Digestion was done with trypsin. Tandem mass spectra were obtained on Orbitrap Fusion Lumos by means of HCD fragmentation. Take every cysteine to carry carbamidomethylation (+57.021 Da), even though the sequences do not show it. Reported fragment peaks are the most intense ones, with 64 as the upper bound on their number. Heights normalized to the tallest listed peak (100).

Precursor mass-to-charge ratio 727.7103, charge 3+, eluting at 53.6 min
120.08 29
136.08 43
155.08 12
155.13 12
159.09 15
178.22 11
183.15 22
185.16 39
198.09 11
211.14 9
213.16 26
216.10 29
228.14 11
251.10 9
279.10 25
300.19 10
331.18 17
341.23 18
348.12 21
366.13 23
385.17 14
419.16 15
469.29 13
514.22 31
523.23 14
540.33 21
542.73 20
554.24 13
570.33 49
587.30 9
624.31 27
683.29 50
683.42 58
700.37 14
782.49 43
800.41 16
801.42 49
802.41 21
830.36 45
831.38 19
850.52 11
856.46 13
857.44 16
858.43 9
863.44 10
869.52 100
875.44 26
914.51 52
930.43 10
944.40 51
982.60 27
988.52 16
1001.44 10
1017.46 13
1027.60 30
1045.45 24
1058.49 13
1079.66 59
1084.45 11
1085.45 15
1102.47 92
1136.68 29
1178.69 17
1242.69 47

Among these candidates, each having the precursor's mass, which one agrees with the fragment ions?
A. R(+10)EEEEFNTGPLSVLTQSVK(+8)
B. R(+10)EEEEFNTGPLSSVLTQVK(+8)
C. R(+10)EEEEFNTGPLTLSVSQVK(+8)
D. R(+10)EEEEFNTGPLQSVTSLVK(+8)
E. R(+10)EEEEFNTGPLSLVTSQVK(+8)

R(+10)EEEEFNTGPLSVLTQSVK(+8), option A.

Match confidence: 99%
Peak labels: 155.13 is y1; 341.23 is y3; 469.29 is y4; 570.33 is y5; 683.42 is y6; 782.49 is y7; 869.52 is y8; 982.60 is y9; 1079.66 is y10; 540.33 is y10++; 1136.68 is y11; 554.24 is b4; 683.29 is b5; 830.36 is b6; 944.40 is b7; 1045.45 is b8; 523.23 is b8++; 1102.47 is b9; 514.22 is b8-H2O++; 1084.45 is b9-H2O; 1085.45 is b9-NH3; 542.73 is b9-H2O++; 155.08 is int. GP; 183.15 is int. PL-CO; 185.16 is int. VL-CO; 198.09 is int. NT-H2O; 211.14 is int. PL; 213.16 is int. VL; 216.10 is int. NT; 300.19 is int. LSV; 120.08 is immonium F